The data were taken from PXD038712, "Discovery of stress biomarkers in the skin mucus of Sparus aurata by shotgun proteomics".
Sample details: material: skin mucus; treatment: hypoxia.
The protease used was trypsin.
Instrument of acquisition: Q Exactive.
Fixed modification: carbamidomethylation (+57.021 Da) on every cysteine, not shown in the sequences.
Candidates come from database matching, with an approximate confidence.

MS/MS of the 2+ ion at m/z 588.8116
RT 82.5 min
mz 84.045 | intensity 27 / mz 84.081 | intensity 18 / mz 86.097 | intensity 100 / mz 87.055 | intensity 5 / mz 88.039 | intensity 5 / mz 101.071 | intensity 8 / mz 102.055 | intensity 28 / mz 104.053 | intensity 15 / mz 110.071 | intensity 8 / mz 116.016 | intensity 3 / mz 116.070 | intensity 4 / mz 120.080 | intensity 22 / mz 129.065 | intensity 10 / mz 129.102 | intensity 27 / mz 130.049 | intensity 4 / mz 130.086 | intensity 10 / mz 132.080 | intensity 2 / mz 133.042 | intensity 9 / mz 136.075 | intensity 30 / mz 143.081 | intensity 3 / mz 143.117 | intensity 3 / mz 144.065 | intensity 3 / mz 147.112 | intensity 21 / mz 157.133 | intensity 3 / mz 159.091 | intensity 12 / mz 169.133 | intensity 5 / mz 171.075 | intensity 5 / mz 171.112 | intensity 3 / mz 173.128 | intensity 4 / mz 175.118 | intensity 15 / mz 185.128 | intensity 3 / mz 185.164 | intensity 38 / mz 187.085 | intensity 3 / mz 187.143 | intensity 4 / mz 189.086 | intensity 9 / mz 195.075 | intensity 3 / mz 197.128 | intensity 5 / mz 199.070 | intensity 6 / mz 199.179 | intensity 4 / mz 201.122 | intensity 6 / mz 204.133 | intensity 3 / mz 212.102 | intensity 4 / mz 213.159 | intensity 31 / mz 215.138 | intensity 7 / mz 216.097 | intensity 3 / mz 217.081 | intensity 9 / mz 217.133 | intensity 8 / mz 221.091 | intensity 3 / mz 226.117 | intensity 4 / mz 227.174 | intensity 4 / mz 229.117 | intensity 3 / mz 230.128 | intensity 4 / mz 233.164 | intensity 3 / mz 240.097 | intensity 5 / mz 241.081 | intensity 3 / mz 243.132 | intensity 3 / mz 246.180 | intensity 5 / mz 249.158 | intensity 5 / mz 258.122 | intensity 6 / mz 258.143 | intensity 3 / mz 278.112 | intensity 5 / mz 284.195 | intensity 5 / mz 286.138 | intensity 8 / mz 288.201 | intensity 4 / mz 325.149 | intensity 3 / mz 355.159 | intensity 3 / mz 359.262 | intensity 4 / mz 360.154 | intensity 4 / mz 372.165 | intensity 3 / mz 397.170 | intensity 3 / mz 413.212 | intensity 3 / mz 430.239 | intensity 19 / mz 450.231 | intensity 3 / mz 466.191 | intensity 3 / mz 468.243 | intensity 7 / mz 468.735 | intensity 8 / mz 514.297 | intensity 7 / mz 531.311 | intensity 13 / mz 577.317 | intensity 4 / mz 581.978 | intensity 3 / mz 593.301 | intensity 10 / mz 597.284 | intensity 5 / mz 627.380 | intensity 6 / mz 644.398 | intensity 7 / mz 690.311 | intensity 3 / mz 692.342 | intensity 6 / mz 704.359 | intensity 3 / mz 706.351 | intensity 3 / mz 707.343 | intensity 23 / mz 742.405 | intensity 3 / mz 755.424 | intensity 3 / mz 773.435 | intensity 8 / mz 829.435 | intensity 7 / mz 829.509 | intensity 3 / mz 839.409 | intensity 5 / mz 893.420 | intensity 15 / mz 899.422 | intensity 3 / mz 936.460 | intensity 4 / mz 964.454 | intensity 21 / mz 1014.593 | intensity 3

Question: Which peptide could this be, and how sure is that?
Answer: VLAWNYPTGR (99%)

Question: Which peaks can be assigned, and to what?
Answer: [(86.097, "Imm-L/I"), (87.055, "Imm-N"), (136.075, "Imm-Y"), (159.091, "Imm-W"), (175.118, "y1"), (185.164, "a2"), (213.159, "b2"), (284.195, "b3"), (372.165, "internal-AWN"), (413.212, "y4-NH3"), (430.239, "y4"), (593.301, "y5"), (690.311, "y6-NH3"), (707.343, "y6"), (893.420, "y7"), (964.454, "y8")]

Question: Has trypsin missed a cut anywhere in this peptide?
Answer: No missed cleavages.